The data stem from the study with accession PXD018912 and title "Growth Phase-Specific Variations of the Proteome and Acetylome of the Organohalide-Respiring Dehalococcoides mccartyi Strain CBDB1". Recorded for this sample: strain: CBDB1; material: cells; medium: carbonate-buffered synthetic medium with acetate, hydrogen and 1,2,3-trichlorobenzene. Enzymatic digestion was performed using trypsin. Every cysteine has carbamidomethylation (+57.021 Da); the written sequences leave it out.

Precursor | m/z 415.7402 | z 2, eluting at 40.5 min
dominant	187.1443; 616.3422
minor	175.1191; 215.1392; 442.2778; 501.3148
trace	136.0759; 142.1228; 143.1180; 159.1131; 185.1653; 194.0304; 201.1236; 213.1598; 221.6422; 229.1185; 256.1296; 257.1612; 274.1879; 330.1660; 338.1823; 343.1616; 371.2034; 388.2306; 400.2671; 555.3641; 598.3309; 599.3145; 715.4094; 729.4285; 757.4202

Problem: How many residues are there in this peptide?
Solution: Residues: 7.

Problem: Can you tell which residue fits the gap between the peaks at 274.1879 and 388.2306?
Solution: Difference 114.0427, in line with asparagine (N) (residue mass 114.0429).

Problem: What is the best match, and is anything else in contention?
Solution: TIDLNVR
Certainty: 99%
Other contenders: none found

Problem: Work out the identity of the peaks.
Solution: 616.3422 y5; 187.1443 a2; 501.3148 y4; 175.1191 y1; 215.1392 b2; 729.4285 y6; 388.2306 y3; 343.1616 int. DLN; 330.1660 b3; 599.3145 y5-NH3; 229.1185 int. ID; 371.2034 y3-NH3; 201.1236 int. ID-CO; 598.3309 y5-H2O; 274.1879 y2; 257.1612 y2-NH3

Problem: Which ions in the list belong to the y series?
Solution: y1, y2, y3, y4, y5 and y6.

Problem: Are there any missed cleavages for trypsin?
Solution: No, none.

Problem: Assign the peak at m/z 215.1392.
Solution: That's b2 at m/z 215.1392, in other words the first 2 residues (TI), charge 1+.

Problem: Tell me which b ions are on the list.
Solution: b2 and b3.